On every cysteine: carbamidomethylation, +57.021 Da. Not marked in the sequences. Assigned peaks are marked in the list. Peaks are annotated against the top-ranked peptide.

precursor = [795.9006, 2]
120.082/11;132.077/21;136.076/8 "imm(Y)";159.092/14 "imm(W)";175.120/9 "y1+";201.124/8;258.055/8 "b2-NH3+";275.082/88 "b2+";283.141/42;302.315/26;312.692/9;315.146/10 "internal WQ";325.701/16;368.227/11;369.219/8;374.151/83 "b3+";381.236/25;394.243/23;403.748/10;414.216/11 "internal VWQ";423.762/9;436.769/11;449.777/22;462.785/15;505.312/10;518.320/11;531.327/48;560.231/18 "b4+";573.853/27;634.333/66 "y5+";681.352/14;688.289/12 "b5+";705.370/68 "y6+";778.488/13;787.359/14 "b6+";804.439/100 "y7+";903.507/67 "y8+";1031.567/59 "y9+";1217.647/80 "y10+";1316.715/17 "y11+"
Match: NCVWQVVAPAQYR (confident)
Mods: only the fixed ones; Formula: C71H107N21O19S; Precursor error: +5.9 ppm; Backbone bonds with an ion: 8 of 12; Protein match: Metalloendopeptidase (TLL2, F1MF35); Species: Bos taurus; Measured neutral mass: 1589.787 Da; Order not fixed by the main ion series: N1-C2, P9-Y12

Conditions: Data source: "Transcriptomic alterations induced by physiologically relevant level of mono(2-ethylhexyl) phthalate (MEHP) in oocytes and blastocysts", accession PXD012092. Sampled organism(s): Bos taurus. Pooled oocytes lysed in 8 M urea, reduced, alkylated, trypsin digested, desalted on Oasis HLB; nanoAcquity UPLC with a T3 HSS C18 column and a 155 min gradient; Q Exactive HF, DDA Top20. Recorded for this sample: material: in vitro matured oocytes (pool of 200). Protease for the digest: trypsin.